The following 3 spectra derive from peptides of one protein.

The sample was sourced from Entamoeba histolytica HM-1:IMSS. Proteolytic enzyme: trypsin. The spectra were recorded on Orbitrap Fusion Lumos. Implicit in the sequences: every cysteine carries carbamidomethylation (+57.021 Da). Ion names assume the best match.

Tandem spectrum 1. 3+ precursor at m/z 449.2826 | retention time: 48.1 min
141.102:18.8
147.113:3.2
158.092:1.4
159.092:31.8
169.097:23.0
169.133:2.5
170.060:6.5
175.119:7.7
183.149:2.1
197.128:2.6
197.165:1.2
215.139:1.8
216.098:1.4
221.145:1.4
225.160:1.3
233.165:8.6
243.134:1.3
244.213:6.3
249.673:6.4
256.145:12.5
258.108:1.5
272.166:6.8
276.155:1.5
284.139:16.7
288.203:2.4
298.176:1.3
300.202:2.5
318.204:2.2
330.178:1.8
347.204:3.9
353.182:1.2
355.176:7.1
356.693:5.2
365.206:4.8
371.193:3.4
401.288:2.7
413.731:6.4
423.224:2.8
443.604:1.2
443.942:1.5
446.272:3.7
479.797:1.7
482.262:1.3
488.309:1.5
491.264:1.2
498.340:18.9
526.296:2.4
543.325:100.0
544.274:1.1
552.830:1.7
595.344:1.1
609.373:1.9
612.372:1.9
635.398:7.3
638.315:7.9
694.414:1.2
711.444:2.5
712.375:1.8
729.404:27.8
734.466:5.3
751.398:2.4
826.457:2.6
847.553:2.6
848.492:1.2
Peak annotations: 175.119 y1, 288.203 y2, 401.288 y3, 498.340 y4, 249.673 y4++, 635.398 y5, 318.204 y5++, 734.466 y6, 847.553 y7, 488.309 y8++, 552.830 y9++, 609.373 y10++, 612.372 b5, 711.444 b6, 848.492 b7, 158.092 y1-NH3, 479.797 y8-NH3++, 225.160 b2-NH3, 482.262 b4-NH3, 595.344 b5-NH3, 298.176 b5-NH3++, 694.414 b6-NH3, 443.604 p-NH3+++, 443.942 p-NH3+++ iso1
Candidates, best first:
1. KLEQIVHPILR 0.99
Another precursor seems to contribute: APWPVTAR (2+), giving 169.097 b2, 347.204 y3, 355.176 b3, 446.272 y4, 543.325 y5, 729.404 y6, 826.457 y7

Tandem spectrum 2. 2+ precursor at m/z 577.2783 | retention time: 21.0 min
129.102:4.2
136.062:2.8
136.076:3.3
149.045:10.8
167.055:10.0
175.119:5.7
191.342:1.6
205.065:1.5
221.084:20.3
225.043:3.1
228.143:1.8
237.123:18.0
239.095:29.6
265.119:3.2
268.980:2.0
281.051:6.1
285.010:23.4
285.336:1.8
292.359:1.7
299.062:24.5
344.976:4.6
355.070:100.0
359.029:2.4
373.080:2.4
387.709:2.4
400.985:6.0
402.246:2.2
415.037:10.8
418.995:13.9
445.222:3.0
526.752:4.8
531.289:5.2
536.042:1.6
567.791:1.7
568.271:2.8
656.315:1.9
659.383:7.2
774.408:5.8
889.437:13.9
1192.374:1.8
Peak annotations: 175.119 y1, 402.246 y3, 531.289 y4, 659.383 y5, 774.408 y6, 387.709 y6++, 889.437 y7, 445.222 y7++, 526.752 y8++, 265.119 b2, 237.123 a2, 568.271 p-H2O++, 136.076 immonium Y
Candidates, best first:
1. TYDDKEVQR 0.99

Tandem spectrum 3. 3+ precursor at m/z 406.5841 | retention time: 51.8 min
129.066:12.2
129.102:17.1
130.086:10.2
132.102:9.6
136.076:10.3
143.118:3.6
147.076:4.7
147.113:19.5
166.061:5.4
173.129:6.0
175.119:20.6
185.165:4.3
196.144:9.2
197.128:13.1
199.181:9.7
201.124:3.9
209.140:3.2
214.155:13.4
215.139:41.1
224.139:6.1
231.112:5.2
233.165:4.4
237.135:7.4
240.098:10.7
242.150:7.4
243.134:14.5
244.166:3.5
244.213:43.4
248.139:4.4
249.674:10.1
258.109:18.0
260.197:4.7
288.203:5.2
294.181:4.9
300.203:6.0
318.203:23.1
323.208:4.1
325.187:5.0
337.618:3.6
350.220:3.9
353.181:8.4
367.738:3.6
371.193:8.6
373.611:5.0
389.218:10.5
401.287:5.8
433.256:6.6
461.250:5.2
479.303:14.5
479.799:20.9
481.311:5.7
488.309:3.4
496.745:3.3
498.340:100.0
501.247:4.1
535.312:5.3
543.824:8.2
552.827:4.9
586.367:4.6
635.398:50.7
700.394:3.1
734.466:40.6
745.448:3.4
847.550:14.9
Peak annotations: 175.119 y1, 288.203 y2, 401.287 y3, 498.340 y4, 249.674 y4++, 635.398 y5, 318.203 y5++, 734.466 y6, 367.738 y6++, 847.550 y7, 488.309 y8++, 552.827 y9++, 243.134 b2, 371.193 b3, 481.311 y4-NH3, 479.799 y8-NH3++, 543.824 y9-H2O++, 353.181 b3-H2O, 215.139 a2, 209.140 int VH-CO, 214.155 int QI-CO, 237.135 int VH, 240.098 int EQ-H2O, 242.150 int QI, 258.109 int EQ, 350.220 int IVH
Candidates, best first:
1. LEQIVHPILR 0.99

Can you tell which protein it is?
Heat shock protein 70 family (EHI_001950, C4M5K9).

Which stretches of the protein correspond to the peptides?
TYDDKEVQR (91-99), KLEQIVHPILR (610-620), LEQIVHPILR (611-620).

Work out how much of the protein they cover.
Of the 660 residues in the protein, the peptides cover 20, or 3%.